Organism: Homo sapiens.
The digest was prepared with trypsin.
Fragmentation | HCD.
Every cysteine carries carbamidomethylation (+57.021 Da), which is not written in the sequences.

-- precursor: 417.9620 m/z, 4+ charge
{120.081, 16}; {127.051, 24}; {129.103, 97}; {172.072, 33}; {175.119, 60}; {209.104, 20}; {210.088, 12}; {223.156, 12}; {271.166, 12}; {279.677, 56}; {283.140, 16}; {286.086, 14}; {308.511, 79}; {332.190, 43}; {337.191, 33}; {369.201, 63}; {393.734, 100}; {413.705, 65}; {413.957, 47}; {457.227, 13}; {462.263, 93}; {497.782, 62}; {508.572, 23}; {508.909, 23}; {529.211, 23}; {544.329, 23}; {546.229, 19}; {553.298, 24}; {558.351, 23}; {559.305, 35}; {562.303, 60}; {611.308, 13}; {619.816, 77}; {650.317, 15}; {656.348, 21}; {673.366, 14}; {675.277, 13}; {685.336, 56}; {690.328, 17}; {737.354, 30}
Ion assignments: 175.119 [y1] | 558.351 [y4] | 279.677 [y4++] | 337.191 [y5++] | 393.734 [y6++] | 462.263 [y7++] | 308.511 [y7+++] | 497.782 [y8++] | 332.190 [y8+++] | 562.303 [y9++] | 619.816 [y10++] | 685.336 [y11++] | 457.227 [y11+++] | 675.277 [b6] | 271.166 [y4-NH3++] | 656.348 [y5-NH3] | 553.298 [y9-H2O++] | 611.308 [y10-NH3++] | 283.140 [b3-NH3] | 529.211 [b5-NH3] | 413.705 [prec-NH3++++] | 172.072 [internal GN] | 209.104 [internal AH] | 413.957 [prec-NH3++++ 13C]
Suggested sequence: KGNMDEAHIDQVRR, confident, 99%
Molecular formula: C67H113N25O23S
Precursor error: +1.6 ppm
Intensity explained: 70%
Backbone bonds with an ion: 9 of 13
Neutral mass: 1667.819 Da